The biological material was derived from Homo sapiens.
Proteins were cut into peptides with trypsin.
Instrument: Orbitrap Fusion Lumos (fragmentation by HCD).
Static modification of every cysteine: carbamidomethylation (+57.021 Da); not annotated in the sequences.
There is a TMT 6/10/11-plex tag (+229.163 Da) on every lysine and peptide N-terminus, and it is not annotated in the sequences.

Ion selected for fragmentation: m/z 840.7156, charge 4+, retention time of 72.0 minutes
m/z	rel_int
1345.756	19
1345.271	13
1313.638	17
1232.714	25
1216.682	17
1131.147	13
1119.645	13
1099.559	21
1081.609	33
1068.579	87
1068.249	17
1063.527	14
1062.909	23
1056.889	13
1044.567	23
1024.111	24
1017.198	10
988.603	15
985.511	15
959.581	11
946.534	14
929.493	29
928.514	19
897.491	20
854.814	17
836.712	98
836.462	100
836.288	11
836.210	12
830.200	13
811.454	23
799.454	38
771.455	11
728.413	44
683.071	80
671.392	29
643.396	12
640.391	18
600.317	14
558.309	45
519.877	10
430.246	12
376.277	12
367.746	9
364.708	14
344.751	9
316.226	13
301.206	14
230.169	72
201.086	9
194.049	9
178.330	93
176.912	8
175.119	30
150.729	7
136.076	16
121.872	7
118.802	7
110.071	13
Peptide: AEQLGAEGNVDESQKILMEVEKVR
Match confidence: 0.99
Monoisotopic mass: 3358.8375 Da
Intensity explained: 59%
Bonds covered: 17 of 23
Protein match: Putative RNA-binding protein Luc7-like 1 (LUC7L, Q9NQ29)
Taxon: Homo sapiens
Neutral mass: 3358.833 Da
Order not shown by the fragments: S13-I16, E19-E21, K22-V23
Marked peaks: 175.119 -> y1; 201.086 -> internal AE; 230.169 -> whole tag; 301.206 -> b1; 316.226 -> y3^2; 430.246 -> b2; 558.309 -> b3; 643.396 -> a4; 671.392 -> b4; 683.071 -> y13^3; 728.413 -> b5; 771.455 -> a6; 799.454 -> b6; 811.454 -> y17^3; 836.210 -> prec-18^4; 836.462 -> prec-17^4; 836.712 -> prec-17^4+i; 959.581 -> y12^2; 985.511 -> b8; 988.603 -> y6; 1024.111 -> y13^2; 1081.609 -> y14^2; 1099.559 -> b9; 1119.645 -> y7; 1131.147 -> y15^2; 1216.682 -> y17^2; 1232.714 -> y8; 1313.638 -> b11